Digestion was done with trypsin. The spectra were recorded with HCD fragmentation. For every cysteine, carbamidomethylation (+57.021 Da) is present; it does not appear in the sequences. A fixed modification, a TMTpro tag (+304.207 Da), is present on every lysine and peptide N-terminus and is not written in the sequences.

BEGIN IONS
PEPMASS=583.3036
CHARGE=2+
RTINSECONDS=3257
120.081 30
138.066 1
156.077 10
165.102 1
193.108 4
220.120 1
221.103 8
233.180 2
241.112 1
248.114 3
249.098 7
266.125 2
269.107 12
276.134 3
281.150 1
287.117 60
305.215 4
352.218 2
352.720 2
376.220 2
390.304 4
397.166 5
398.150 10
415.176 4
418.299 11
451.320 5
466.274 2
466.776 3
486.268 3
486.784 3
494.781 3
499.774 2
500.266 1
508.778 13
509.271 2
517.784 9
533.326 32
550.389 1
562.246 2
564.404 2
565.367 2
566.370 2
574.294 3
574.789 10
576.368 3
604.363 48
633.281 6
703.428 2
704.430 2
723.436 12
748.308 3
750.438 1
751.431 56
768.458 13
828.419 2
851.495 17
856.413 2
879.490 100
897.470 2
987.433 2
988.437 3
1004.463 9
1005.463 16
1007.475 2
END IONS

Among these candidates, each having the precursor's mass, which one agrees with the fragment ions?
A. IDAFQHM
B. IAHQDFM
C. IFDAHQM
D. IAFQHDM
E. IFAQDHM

Choose A, IDAFQHM. The matched b and y ions number 11 for A, 3 for B, 6 for C, 3 for D and 6 for E.

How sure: almost certain
Assigned peaks:
mz,ion
879.490,b5
287.117,y2
751.431,b4
604.363,b3
533.326,b2
120.081,imm. F
851.495,a5
508.778,b6^2
723.436,a4
269.107,y2-18
418.299,b1
574.789,precursor-17^2
398.150,y3-17
633.281,y5
397.166,y3-18
390.304,a1
305.215,tag ion
415.176,y3
574.294,precursor-18^2
748.308,y6
276.134,int FQ
576.368,a3
266.125,int QH
499.774,b6-18^2
562.246,y4
500.266,b6-17^2